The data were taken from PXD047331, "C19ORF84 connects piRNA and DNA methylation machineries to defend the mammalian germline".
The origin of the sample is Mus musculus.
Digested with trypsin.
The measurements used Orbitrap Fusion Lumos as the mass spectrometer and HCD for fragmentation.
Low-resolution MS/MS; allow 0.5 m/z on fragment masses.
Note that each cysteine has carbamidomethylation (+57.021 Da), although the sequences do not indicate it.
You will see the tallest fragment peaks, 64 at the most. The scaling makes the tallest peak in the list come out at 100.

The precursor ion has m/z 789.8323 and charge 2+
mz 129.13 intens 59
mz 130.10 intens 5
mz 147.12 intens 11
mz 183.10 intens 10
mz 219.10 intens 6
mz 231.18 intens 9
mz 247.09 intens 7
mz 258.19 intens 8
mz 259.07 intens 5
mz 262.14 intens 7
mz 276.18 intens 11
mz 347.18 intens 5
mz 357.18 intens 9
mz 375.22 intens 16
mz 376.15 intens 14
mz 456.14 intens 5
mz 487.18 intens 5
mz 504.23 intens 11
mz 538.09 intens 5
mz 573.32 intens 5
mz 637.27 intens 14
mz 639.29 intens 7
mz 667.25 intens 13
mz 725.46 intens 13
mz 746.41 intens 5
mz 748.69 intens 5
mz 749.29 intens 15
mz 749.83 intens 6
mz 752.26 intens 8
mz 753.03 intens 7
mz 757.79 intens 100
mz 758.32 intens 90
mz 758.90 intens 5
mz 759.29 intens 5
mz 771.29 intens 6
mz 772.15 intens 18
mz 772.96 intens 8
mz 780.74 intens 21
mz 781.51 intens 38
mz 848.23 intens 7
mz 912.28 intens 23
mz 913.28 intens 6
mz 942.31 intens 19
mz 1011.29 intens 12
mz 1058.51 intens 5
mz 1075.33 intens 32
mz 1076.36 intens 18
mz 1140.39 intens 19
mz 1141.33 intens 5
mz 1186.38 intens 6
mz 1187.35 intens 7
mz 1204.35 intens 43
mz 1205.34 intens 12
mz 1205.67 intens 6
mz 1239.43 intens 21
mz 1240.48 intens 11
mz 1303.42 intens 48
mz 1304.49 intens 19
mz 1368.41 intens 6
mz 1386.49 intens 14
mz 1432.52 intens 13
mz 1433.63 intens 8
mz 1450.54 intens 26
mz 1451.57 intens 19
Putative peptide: KFVEYCDM(+15.99)NNDK
Confidence: 0.99
Lower-ranked matches: n/a
Elemental formula: C66H99N17O24S2 | Monoisotopic mass: 1577.6490 Da | Mass error: +0.6 ppm | Matched intensity: 52% | Order taken from the database: M8-N9
Peak assignments:
- 129.13: y(1)-H2O
- 1303.42: y(10)
- 1204.35: y(9)
- 1075.33: y(8)
- 1450.54: y(11)
- 912.28: y(7)
- 780.74: precursor-H2O²⁺
- 1304.49: y(10)+i
- 1451.57: y(11)+i
- 942.31: b(7)
- 1076.36: y(8)+i
- 375.22: b(3)
- 376.15: y(3)
- 637.27: y(5)
- 667.25: b(5)
- 1432.52: b(11)
- 1205.34: y(9)+i
- 504.23: b(4)
- 147.12: y(1)
- 276.18: b(2)
- 357.18: b(3)-H2O
- 1433.63: b(11)+i
- 258.19: b(2)-H2O
- 752.26: y(6)
- 1187.35: y(9)-NH3
- 262.14: y(2)
- 639.29: a(5)
- 913.28: y(7)+i
- 487.18: b(4)-NH3
- 347.18: a(3)
- 538.09: y(8)²⁺